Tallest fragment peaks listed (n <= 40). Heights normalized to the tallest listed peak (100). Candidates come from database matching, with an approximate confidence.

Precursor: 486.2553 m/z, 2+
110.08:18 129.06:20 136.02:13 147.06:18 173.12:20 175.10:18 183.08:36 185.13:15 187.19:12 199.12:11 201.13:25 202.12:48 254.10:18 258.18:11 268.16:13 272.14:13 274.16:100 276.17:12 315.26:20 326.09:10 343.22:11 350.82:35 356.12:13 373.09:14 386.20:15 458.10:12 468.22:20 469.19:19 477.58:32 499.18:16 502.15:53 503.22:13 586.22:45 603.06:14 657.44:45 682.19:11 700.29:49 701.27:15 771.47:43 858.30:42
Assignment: ISAPTPEEK
P(correct): 0.99
Next best: none
Molecular formula: C42H70N10O16
Calculated monoisotopic mass: 970.4971 Da
Intensity explained: 50%
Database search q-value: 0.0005
Species: Homo sapiens
Precursor neutral mass: 970.496 Da
Residues the ladder does not order: P6-E7
Fragment annotation: 129.06 [y1-H2O], 147.06 [y1], 173.12 [a2], 183.08 [b2-H2O], 201.13 [b2], 254.10 [b3-H2O], 258.18 [y2-H2O], 272.14 [b3], 276.17 [y2], 350.82 [y6++], 386.20 [y7++], 477.58 [precursor-H2O++], 502.15 [y4], 503.22 [y4 isotope], 603.06 [y5], 700.29 [y6], 701.27 [y6 isotope], 771.47 [y7], 858.30 [y8]

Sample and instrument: The study covers Homo sapiens and Human coronavirus OC43. The sample: strain: HEK293; material: cells. The proteins had been digested by trypsin. Run on Orbitrap Fusion Lumos, fragmented with HCD. Fragment tolerance: 0.5 m/z.